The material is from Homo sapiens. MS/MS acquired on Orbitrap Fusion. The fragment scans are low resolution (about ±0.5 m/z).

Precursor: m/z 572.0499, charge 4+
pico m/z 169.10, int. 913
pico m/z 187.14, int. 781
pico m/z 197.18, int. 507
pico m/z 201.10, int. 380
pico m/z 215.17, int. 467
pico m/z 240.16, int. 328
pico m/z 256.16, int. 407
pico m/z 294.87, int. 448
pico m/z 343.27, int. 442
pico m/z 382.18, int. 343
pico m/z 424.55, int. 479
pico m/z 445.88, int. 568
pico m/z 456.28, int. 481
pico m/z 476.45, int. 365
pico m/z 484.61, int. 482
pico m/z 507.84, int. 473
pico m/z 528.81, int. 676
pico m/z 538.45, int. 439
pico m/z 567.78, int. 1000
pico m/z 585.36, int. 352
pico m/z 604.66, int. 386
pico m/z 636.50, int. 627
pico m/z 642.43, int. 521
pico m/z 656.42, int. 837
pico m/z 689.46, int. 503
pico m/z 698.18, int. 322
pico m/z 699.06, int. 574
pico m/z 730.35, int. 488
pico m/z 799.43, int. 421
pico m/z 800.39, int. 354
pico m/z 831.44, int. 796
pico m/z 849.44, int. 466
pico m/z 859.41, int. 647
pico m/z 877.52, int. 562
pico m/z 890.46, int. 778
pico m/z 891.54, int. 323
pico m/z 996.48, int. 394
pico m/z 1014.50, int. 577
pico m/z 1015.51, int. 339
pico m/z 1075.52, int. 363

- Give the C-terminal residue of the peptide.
  That is lysine (K).

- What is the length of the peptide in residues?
  It has 20 residues.

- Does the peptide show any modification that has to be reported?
  Yes, record a heavy SILAC label on R5 and a heavy SILAC label on K20.

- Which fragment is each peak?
  256.16 is y2 +TK(+8) | 343.27 is y3 +S | 456.28 is y4 +I | 585.36 is y5 +E | 656.42 is y6 +A | 890.46 is y8 +PH | 445.88 is y8 2+ | 1075.52 is y10 +AN | 538.45 is y10 2+ | 636.50 is y12 2+ +PV | 877.52 is b7 | 507.84 is b8 2+ +H | 240.16 is b2-H2O | 859.41 is b7-H2O | 996.48 is b8-H2O | 1014.50 is b8 or y18 2+ | 891.54 is y8 13C

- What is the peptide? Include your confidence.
  EQDQR(+10)PLHPVANPHAEISTK(+8) (high)

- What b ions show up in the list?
  b7 and b8.

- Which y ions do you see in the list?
  y2, y3, y4, y5, y6, y8, y10 and y12.

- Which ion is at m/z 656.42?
  The peak at m/z 656.42 is the ion y6, which here means the last 6 residues (AEISTK), charge 1+.

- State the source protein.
  Cell growth-regulating nucleolar protein (LYAR, Q9NX58), residues 149 to 168.